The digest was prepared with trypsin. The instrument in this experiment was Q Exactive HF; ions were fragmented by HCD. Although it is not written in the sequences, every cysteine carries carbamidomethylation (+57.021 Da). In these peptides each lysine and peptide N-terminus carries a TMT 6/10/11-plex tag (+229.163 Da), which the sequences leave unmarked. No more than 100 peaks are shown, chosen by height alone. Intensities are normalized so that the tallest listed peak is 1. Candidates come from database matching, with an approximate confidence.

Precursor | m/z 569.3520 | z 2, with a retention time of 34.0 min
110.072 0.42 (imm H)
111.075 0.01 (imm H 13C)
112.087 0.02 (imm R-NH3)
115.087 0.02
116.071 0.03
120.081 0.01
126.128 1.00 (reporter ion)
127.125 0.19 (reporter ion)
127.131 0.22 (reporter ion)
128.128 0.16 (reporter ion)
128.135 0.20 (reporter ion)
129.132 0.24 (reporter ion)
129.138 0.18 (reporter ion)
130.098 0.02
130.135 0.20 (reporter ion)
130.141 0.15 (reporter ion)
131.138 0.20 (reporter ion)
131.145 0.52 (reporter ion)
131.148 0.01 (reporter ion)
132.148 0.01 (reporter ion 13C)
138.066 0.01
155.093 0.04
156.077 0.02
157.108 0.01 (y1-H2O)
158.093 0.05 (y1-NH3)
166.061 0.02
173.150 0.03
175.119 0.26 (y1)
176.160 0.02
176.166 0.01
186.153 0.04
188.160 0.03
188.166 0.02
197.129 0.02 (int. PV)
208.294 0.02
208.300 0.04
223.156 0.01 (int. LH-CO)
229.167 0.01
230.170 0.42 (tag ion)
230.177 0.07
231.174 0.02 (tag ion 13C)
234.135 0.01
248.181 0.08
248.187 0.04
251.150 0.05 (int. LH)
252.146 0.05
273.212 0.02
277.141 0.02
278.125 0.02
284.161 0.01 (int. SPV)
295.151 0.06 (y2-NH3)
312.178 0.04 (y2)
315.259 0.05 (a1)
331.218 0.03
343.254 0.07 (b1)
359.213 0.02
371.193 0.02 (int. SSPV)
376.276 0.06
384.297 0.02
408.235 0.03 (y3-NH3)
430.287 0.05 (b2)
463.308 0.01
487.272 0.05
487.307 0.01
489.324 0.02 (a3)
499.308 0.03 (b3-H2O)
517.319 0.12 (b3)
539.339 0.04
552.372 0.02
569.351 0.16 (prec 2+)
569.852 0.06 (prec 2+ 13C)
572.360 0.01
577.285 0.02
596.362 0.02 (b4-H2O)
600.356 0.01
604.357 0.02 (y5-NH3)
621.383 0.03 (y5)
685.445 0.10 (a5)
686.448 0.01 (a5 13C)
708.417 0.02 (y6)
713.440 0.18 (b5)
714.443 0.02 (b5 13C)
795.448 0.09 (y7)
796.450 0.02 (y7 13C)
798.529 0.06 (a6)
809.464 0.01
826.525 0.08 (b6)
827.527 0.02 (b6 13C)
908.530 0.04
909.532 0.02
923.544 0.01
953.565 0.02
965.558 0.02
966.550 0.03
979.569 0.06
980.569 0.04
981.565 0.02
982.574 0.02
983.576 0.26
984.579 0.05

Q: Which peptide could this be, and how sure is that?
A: LSSPVLHR (0.99)

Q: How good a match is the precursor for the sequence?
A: The calculated value is m/z 569.3507, and the resulting error is +2.3 ppm.

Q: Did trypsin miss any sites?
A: The peptide contains none.

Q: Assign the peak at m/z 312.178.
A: At m/z 312.178: y2, corresponding to the last 2 residues (HR), charge 1+.